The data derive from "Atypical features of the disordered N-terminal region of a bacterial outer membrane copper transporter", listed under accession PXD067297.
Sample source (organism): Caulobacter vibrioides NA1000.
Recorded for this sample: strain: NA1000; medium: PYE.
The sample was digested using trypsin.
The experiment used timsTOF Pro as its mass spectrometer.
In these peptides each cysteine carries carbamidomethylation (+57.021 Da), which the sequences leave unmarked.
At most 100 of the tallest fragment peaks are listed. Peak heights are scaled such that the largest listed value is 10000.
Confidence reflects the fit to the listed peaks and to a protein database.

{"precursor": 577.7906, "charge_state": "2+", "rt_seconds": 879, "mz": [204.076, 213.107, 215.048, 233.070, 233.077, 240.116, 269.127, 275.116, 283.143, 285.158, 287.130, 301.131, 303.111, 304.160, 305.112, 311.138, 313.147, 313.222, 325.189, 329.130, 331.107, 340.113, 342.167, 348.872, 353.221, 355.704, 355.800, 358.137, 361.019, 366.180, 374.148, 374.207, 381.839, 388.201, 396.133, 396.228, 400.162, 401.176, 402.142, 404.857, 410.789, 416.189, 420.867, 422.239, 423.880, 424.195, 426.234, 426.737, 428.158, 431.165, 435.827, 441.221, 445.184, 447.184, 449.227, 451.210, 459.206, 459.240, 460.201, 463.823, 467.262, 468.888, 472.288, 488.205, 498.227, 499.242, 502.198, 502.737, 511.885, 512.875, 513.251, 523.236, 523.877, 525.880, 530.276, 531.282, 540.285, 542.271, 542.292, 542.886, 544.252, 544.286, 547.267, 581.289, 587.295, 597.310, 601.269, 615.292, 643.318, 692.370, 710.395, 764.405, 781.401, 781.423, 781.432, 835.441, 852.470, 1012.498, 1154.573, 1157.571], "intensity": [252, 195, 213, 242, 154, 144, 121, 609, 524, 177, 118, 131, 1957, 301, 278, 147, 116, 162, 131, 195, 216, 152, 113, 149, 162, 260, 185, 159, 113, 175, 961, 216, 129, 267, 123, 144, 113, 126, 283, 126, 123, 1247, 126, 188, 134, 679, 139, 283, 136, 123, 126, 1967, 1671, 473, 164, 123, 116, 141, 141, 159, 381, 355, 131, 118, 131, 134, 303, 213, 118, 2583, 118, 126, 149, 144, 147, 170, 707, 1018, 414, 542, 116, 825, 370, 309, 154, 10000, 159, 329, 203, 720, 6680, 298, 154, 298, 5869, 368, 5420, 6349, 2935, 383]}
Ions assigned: 304.160: y2, 441.221: y3, 540.285: y4, 597.310: y5, 710.395: y6, 355.704: y6++, 781.432: y7, 852.470: y8, 426.737: y8++, 1012.498: y9, 542.271: y10++, 303.111: b3, 374.148: b4, 445.184: b5, 615.292: b7, 287.130: y2-NH3, 424.195: y3-NH3, 764.405: y7-NH3, 835.441: y8-NH3, 275.116: a3, 587.295: a7, 1154.573: p
Top hit: AACAALGVHER, confident, 99%
Modified residues: only the fixed ones
Calculated mass: 1153.5662 Da
Error: +0.4 ppm
Matched intensity: 71%
Bonds covered: 9 of 10
Protein: Antibiotic biosynthesis monooxygenase family protein (CCNA_00194, A0A0H3C5D2)
Species: Caulobacter vibrioides
Order not fixed by the main ion series: E10-R11